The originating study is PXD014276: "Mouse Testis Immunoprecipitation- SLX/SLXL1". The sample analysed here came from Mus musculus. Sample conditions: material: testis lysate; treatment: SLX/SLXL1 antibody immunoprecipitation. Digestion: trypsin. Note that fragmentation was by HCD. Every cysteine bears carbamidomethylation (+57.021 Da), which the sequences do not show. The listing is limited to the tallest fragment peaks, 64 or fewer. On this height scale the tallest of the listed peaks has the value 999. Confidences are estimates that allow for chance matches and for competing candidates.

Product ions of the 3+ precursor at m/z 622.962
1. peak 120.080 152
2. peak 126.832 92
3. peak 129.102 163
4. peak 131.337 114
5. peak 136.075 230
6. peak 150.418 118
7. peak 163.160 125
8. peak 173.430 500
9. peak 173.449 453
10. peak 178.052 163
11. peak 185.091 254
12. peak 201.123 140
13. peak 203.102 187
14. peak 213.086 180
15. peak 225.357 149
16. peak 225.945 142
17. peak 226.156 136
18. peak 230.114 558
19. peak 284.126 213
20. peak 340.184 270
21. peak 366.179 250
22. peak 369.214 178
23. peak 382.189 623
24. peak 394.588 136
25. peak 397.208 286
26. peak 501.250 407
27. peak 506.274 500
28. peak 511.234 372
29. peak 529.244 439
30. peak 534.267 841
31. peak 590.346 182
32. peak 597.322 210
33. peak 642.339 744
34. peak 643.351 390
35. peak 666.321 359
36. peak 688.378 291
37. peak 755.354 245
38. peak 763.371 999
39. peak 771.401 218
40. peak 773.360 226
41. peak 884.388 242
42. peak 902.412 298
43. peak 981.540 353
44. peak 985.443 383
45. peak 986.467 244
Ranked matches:
* EVYHLMETTPADIHPN (prob. 0.90)
Modified residues: none
Elemental formula: C82H123N21O27S
Calculated mass: 1865.8618 Da
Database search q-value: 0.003
Peptide ends: one end was not made by the enzyme
Order taken from the database: E1-H4, L5-M6, A11-H14, P15-N16
Ion assignments: y2 +PN at 230.114, y6 at 666.321, y7 +P at 763.371, y7²⁺ at 382.189, b4 at 529.244, b6 +LM at 773.360, b7 +E at 902.412, y2-NH3 at 213.086, b4-H2O at 511.234, b6-H2O at 755.354, b7-H2O at 884.388, b8-H2O at 985.443, a2 at 201.123, int PAD at 284.126, int DIH at 366.179, int PADI at 397.208, int PADIH at 534.267, immonium Y at 136.075